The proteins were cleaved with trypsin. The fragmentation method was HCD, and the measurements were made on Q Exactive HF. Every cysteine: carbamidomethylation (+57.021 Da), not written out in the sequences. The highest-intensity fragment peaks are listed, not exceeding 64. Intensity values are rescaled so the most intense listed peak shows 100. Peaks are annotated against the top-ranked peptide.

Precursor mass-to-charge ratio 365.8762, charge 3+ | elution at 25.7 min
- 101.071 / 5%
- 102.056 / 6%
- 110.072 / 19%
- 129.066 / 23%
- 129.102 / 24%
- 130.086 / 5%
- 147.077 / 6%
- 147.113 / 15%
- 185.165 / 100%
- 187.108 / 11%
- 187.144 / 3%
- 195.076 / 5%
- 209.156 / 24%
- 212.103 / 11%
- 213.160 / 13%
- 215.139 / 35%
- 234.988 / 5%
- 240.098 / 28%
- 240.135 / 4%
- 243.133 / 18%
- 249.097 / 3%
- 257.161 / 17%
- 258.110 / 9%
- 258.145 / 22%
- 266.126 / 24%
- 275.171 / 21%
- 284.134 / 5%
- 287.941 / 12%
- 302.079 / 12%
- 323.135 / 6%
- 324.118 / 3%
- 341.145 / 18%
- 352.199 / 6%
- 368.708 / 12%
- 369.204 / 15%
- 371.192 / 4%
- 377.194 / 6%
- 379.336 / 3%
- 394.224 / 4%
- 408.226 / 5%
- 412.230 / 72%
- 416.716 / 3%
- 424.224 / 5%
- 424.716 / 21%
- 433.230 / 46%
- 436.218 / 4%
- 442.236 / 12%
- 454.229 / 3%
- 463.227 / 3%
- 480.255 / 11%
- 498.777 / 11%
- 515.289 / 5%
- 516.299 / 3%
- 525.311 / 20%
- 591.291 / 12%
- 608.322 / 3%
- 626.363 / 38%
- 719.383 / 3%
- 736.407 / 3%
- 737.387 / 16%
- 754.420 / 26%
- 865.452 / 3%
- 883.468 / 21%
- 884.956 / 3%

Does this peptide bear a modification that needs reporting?
No reportable modification.

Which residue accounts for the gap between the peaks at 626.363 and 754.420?
Spacing 128.057 -> glutamine (Q), residue mass 128.059.

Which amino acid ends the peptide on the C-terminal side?
It is lysine (K).

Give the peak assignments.
147.113 y1 +K
275.171 y2 +Q
412.230 y3 +H
525.311 y4 +I
626.363 y5 +T
754.420 y6 +Q
883.468 y7 +E
442.236 y7^2+
498.777 y8^2+ +I
213.160 b2 +VI
129.102 y1-18
130.086 y1-17
257.161 y2-18
258.145 y2-17
736.407 y6-18
737.387 y6-17
368.708 y6-18^2+
369.204 y6-17^2+
865.452 y7-18
433.230 y7-18^2+
185.165 a2
187.144 int TI-28
215.139 int TI
240.098 int EQ-18
243.133 int IE
258.110 int EQ
266.126 int HQ
352.199 int TIH
371.192 int IEQ
480.255 int QTIH
101.071 immonium Q
102.056 immonium E
110.072 immonium H

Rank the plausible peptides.
VIEQTIHQK
Confidence: very strong